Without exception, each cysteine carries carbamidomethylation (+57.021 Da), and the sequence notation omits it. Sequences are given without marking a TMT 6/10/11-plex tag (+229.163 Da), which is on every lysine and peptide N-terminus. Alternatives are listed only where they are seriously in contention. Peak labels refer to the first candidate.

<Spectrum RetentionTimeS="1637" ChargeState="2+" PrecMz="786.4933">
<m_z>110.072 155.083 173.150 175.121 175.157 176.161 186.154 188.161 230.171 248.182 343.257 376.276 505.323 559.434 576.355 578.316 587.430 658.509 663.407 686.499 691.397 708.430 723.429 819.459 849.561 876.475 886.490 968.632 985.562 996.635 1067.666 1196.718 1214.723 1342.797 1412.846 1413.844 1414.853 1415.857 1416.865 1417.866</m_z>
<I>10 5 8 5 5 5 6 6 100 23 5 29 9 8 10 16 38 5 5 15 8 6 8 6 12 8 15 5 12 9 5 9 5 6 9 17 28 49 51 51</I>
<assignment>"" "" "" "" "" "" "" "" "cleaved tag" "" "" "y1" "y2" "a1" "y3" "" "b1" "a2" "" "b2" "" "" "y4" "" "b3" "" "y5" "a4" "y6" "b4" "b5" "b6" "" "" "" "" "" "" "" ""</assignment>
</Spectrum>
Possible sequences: {"KVYFAEK": 0.99}
Chemical formula: C67[13C]12H125N12[15N]3O17
Monoisotopic mass: 1570.9691 Da
Precursor mass error: +1.8 ppm
Share of listed intensity explained: 46%
Bond coverage: 6 of 6
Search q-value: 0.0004
Order taken from the database: none

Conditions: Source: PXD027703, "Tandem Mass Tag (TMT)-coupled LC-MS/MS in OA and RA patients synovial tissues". Source species: Homo sapiens. Experimental condition: run type: fraction series; material: synovial tissue; mixed groups: rheumatoid arthritis pools and osteoarthritis pools; extract: high pH reversed-phase peptide fraction. The enzyme used for digestion was trypsin. Fragmentation by HCD; spectra measured on Q Exactive.